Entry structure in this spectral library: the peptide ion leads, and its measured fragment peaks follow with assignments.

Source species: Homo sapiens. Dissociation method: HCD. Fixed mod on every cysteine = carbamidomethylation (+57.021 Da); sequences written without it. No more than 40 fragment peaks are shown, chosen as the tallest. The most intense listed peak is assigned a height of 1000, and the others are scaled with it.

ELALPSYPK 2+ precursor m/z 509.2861
110.072/27
120.081/55
129.102/51 y1-H2O
136.076/37 imm. Y
143.118/76
147.113/42 y1
157.134/49 LA-CO internal
175.119/33
185.129/34 LA internal
197.129/95
201.123/154
215.139/353 a2
225.123/49 b2-H2O
226.155/51 y2-H2O
229.118/29
243.134/120 b2
244.166/306 y2
268.165/58
288.203/29
296.161/227 y5++
314.171/93 b3
330.145/72 PSY-H2O internal
348.156/60 PSY internal
357.250/44
381.250/38
407.229/86 y3
494.261/42 y4
529.346/32
532.275/36
573.303/42 y5-H2O
591.314/1000 y5
642.430/29
698.299/35
704.398/113 y6
743.478/40
775.435/256 y7
787.457/60
788.459/72
845.367/39
846.370/61
Certainty: high, 99%

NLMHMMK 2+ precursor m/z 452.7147
110.072/108 imm. H
129.102/184 y1-H2O
130.086/114 y1-NH3
147.113/187 y1
155.118/102
183.113/172
193.109/34
200.139/1000 a2
228.134/223 b2
241.112/41 MH-CO internal
269.107/340 MH internal
278.153/116 y2
339.150/41 y5++
344.142/43
359.174/50 b3
382.136/65
382.190/50 LMH internal
392.175/45
395.692/111 y6++
400.147/370 MHM internal
400.684/204
409.193/281 y3
410.189/119
428.141/49
435.688/51
444.201/87 prec-NH3++
496.234/82 b4
513.233/35 LMHM internal
523.216/39
528.242/44 y4-H2O
531.188/81 MHMM internal
541.228/83
546.253/349 y4
627.274/91 b5
672.266/44
677.293/746 y5
687.277/115
758.313/36 b6
790.376/94 y6
800.361/272
Certainty: high, 99%

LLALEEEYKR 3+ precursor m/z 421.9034
110.072/54
120.081/69
129.103/129
143.118/75
157.134/651 LA-CO internal
171.113/52
173.129/70
175.120/222 y1
185.129/429 LA internal
199.181/828 a2
215.139/79 LE-CO internal
227.176/241 b2
243.135/71 LE internal
253.142/57
265.004/29
284.009/30
294.953/72
298.213/52 b3
303.215/66 y2
314.171/68 ALE internal
353.680/71 y5-H2O++
409.194/29
418.202/224 y6-H2O++
427.209/185 y6++
435.565/66
466.280/159 y3
472.288/61
483.750/467 y7++
518.293/63
519.268/833 y8++
527.352/46
575.809/251 y9++
595.321/255 y4
706.355/56 y5-H2O
724.364/586 y5
835.391/127 y6-H2O
853.407/1000 y6
966.490/226 y7
1037.528/32 y8
1038.541/49
Certainty: high, 99%

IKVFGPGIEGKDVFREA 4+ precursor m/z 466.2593
102.055/102 imm. E
104.053/221
107.049/107
110.071/194
120.080/949 imm. F
127.086/106
129.102/1000
132.101/136
136.075/400
137.116/283
143.117/307
155.081/167
166.086/131
171.112/116
177.101/107
183.149/140
186.123/140
199.179/134
205.096/182
263.140/275
440.229/134
449.172/150
460.257/140
461.242/169 y8++
502.250/143
515.773/131
516.757/248 y9-H2O++
522.264/267 y4
525.758/116 y9++
545.341/109 b5
553.770/126
567.769/168
610.812/248 y11++
621.332/210 y5
659.337/130 y12++
687.851/105 y13++
736.357/367 y6
761.383/116 y14++
921.472/174 y8
1050.519/128 y9
Certainty: high, 99%

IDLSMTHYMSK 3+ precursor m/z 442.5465
110.072/63 imm. H
129.102/96 y1-H2O
130.086/80 y1-NH3
143.082/81
147.113/102 y1
173.128/59
175.119/58
183.113/164
191.085/88
201.123/1000 a2
221.084/82
229.118/364 b2
234.145/163 y2
239.094/276
298.140/80 DLS-H2O internal
299.062/55
301.129/59 HY internal
303.980/58
316.151/99 DLS internal
355.069/47
365.184/80 y3
379.980/105
383.681/58 y6++
402.176/70 THY internal
449.201/71 y7++
457.186/58 SMTH internal
483.712/72 y8-H2O++
492.718/318 y8++
528.248/184 y4
549.259/110 y9++
549.762/123 y9++ 13C
597.766/59 y10-H2O++
606.771/156 y10++
620.250/108
665.307/159 y5
686.346/84
751.295/46
766.354/298 y6
897.394/198 y7
984.429/428 y8
Certainty: high, 99%